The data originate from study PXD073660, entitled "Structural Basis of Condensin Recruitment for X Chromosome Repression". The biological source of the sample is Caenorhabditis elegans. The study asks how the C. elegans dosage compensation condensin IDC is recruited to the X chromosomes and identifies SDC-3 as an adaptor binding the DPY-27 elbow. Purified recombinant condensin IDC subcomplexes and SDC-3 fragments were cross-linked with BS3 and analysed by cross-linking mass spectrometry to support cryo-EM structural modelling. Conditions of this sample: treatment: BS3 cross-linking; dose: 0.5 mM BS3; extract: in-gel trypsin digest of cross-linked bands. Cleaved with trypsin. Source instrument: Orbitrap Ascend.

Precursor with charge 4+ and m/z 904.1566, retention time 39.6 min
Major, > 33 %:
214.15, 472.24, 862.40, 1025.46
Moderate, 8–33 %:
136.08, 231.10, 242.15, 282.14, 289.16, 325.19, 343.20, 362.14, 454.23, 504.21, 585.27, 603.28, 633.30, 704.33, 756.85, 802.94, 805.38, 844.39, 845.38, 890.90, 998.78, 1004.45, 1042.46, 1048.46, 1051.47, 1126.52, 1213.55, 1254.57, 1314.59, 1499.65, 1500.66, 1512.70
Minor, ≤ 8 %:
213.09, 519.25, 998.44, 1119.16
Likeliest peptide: [Carbamidomethyl]-ALTEMPDYQAADERPNNQPTTSTYGTANTENR
Conf.: likely, 75%
Other contenders: -
Precursor neutral mass: 3612.597 Da
Marked peaks: 862.40 y8, 214.15 a2, 1025.46 y9, 472.24 b4, 633.30 y5, 454.23 b4-H2O, 242.15 b2, 136.08 imm Y, 704.33 y6, 805.38 y7, 1126.52 y10, 1213.55 y11, 603.28 b5, 231.10 int(TE), 1042.46 b18-H2O²⁺, 1004.45 y27³⁺, 1051.47 b18²⁺, 1314.59 y12, 343.20 b3, 289.16 y2, 1254.57 y23²⁺, 1512.70 y14, 504.21 int(PDYQ), 756.85 y14²⁺, 362.14 int(TEM), 585.27 b5-H2O, 844.39 y8-H2O, 325.19 b3-H2O, 845.38 y8-NH3, 213.09 int(PD), 519.25 y4